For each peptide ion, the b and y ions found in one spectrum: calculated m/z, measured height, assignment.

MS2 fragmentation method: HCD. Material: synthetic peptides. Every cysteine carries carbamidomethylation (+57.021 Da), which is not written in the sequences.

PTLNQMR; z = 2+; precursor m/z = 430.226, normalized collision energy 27
175.12 9 y1
199.11 25 b2
306.16 5 y2
312.19 2 b3
426.23 2 b4
434.22 7 y3
548.26 39 y4
661.35 89 y5
685.33 20 b6
762.39 100 y6

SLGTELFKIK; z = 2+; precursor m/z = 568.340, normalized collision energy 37
147.11 25 y1
201.12 67 b2
258.14 17 b3
260.20 25 y2
388.29 42 y3
389.25 17 y6++
439.77 4 y7++
468.28 8 y8++
524.82 4 y9++
535.36 42 y4
648.44 33 y5
777.49 25 y6
878.53 12 y7
935.56 100 y8

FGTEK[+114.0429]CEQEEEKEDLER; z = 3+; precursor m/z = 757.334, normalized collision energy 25
175.12 18 y1
205.10 21 b2
306.14 7 b3
395.21 13 y6++
417.25 16 y3
435.19 10 b4
459.73 9 y7++
524.25 11 y8++
532.27 13 y4
588.77 14 y9++
652.80 15 y10++
661.32 15 y5
677.33 18 b5
717.32 23 y11++
789.41 20 y6
797.34 98 y12++
918.41 100 y13++
927.38 11 b14++
966.40 9 b7
982.93 46 y14++
1033.45 32 y15++
1047.50 14 y8
1048.44 7 b16++
1061.96 32 y16++
1094.46 9 b8

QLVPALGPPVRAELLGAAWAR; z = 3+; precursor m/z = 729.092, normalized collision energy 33
175.12 3 y1
242.15 13 b2
341.22 10 b3
631.33 2 y6
705.40 1 y13++
753.93 9 y14++
782.44 20 y15++
838.98 10 y16++
857.50 1 y8
874.50 8 y17++
923.03 100 y18++
972.56 16 y19++
1029.10 1 y20++
1057.58 1 y10

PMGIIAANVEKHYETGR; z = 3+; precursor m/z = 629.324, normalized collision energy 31
175.12 40 y1
229.10 33 b2
232.14 10 y2
286.12 43 b3
333.19 18 y3
381.68 16 y6++
399.21 28 b4
445.73 9 y7++
462.23 13 y4
512.29 8 b5
583.33 7 b6
616.80 14 y10++
625.29 39 y5
652.32 28 y11++
687.84 65 y12++
744.38 87 y13++
762.35 44 y6
777.39 8 b14++
800.93 10 y14++
829.44 100 y15++
890.45 24 y7
894.96 44 y16++
1019.49 25 y8
1118.56 16 y9
1232.60 16 y10
1303.64 13 y11
1374.68 17 y12

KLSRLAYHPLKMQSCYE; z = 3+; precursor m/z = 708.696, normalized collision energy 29
148.06 33 y1
242.19 4 b2
311.12 58 y2
416.76 3 b7++
471.15 8 y3
485.29 100 b8++
533.81 9 b9++
558.19 2 y4
578.26 28 y9++
590.35 15 b10++
646.79 3 y10++
669.44 5 b6
719.92 10 b12++
783.95 21 b13++
817.29 2 y6
827.47 16 b14++
832.50 24 b7
907.48 34 b15++
941.95 3 y15++
945.38 7 y7
969.56 65 b8
989.01 8 b16++
998.49 6 y16++
1058.46 5 y8
1155.52 27 y9
1179.70 4 b10

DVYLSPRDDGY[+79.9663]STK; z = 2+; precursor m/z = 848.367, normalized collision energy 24
147.11 17 y1
215.10 6 b2
248.16 13 y2
335.19 6 y3
378.17 41 b3
491.25 19 b4
559.73 6 y9++
578.28 10 b5
603.25 36 y10++
635.24 34 y5
659.79 34 y11++
741.32 89 y12++
750.27 20 y6
790.85 100 y13++
865.30 4 y7
946.46 19 b8
1061.49 30 b9
1118.45 40 y9
1205.48 41 y10
1318.57 5 y11
1361.54 12 b11
1549.62 14 b13

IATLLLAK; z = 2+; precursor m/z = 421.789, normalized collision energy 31
147.11 64 y1
185.13 72 b2
218.15 37 y2
286.18 22 b3
331.23 47 y3
399.26 37 b4
444.32 38 y4
512.34 14 b5
557.40 17 y5
658.45 95 y6
729.49 100 y7

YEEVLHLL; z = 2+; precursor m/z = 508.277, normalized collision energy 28
132.10 8 y1
245.19 11 y2
293.11 77 b2
382.24 36 y3
386.19 13 b6++
422.16 17 b3
442.73 1 b7++
495.33 24 y4
521.22 5 b4
594.40 21 y5
634.31 3 b5
723.44 100 y6
771.37 10 b6
852.48 47 y7
884.45 5 b7

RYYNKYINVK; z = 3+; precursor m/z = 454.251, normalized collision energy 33
147.11 100 y1
246.18 42 y2
320.17 26 b2
360.22 39 y3
444.72 27 b6++
473.31 66 y4
483.24 13 b3
501.26 12 b7++
558.29 6 b8++
597.28 52 b4
636.37 64 y5
725.37 54 b5
888.44 11 b6
1001.52 6 b7

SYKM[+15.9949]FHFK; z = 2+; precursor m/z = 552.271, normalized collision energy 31
147.11 100 y1
251.10 19 b2
294.18 51 y2
405.68 15 b6++
427.22 61 y6++
431.24 16 y3
479.22 13 b7++
508.75 34 y7++
578.31 36 y4
725.34 46 y5
810.36 24 b6
853.44 36 y6
957.43 12 b7

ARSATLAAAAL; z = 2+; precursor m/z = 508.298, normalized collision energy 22
132.10 8 y1
203.14 24 y2
274.18 4 y3
336.20 4 b7++
345.21 2 y4
371.71 46 b8++
386.21 1 b4
407.23 100 b9++
442.75 37 b10++
600.35 3 b6
671.38 8 b7
742.42 22 b8
813.46 37 b9
884.49 15 b10

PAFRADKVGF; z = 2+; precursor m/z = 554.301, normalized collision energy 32
166.09 50 y1
169.10 19 b2
223.11 47 y2
329.67 8 b6++
393.72 78 b7++
443.25 89 b8++
450.27 7 y4
470.26 6 y8++
471.76 54 b9++
472.27 28 b4
658.33 48 b6
786.43 100 b7
792.44 5 y7
885.49 32 b8
942.52 5 b9
1010.54 19 y9